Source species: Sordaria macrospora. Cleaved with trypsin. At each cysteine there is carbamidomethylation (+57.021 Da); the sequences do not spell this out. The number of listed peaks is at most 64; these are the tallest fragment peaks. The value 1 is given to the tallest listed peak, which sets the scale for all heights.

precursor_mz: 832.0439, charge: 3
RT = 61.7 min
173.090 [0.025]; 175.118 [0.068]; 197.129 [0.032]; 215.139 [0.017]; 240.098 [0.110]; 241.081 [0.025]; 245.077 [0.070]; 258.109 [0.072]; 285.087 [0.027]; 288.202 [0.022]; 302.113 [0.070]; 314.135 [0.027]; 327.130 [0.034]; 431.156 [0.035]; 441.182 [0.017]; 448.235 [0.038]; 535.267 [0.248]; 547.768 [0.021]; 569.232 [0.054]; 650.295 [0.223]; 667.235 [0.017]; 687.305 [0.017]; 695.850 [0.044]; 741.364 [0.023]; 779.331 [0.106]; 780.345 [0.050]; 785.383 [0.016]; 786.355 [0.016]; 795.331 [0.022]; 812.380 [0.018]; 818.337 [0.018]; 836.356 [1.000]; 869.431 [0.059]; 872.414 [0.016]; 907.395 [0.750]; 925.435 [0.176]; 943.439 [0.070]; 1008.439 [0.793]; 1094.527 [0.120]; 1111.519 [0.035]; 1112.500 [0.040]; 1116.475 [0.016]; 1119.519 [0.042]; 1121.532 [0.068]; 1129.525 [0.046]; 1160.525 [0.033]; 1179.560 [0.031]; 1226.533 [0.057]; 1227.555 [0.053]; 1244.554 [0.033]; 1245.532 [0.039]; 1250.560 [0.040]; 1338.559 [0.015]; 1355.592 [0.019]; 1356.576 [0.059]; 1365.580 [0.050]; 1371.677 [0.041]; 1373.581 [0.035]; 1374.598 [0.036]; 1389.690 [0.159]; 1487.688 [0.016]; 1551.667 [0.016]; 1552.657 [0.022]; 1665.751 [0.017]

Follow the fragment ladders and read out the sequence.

The precursor ion at m/z 832.0439 carries charge 3+, so its neutral mass is 2493.110 Da.

y series, read from the C-terminus, beginning at water plus a proton (19.018):
y1 175.118: +156.100 = R
y2 288.202: +113.084 = L/I
y3 448.235: +160.033 = C(+57.02)
y4 535.267: +87.032 = S
y5 650.295: +115.028 = D
y6 779.331: +129.036 = E
y7 836.356: +57.025 = G
y8 907.395: +71.039 = A
y9 1008.439: +101.044 = T
y10 1121.532: +113.093 = L/I
y11 1250.560: +129.028 = E
y12 1365.580: +115.020 = D
y13 1551.667: +186.087 = W
From the end of the y ladder to the whole peptide (MH+): 942.45 = a stretch that the mass alone does not identify

b series, reading in from the N-terminus, initial value a proton (1.007):
b2 258.109: +257.102 = a gap consistent with A + W, or C(+57.02) + P, or E + Q
b? 943.439: +685.330 = a stretch that the mass alone does not identify
b? 1129.525: +186.086 = W
b? 1244.554: +115.029 = D
b? 1373.581: +129.027 = E

What the steps support is {257.102}{685.330}WDELTAGEDSCLR; they leave the rest open. Leu and Ile weigh the same, so both are written L.

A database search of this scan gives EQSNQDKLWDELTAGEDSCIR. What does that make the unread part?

257.102: EQ, 257.101 by calculation
685.330: SNQDKL, 685.340 by calculation
Calculated mass 2493.108 Da; observed 2493.110 Da.

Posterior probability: 99%
Identified fragments:
y7	836.356
y9	1008.439
y8	907.395
y4	535.267
y5	650.295
b8-H2O	925.435
b2-H2O	240.098
y6	779.331
b2	258.109
int WD	302.113
b8	943.439
int DE	245.077
y1	175.118
y10	1121.532
b11-NH3	1356.576
b10-H2O	1226.533
b5-H2O	569.232
y12	1365.580
b9	1129.525
b9-NH3	1112.500
y11	1250.560
y3	448.235
b9-H2O	1111.519
int WDE	431.156
b11	1373.581
b3-H2O	327.130
b20++	1160.525
b10	1244.554
int LT-H2O	197.129
b2-NH3	241.081
y2	288.202
b11-H2O	1355.592
y7-H2O	818.337
int LT	215.139
b11++	687.305
y13	1551.667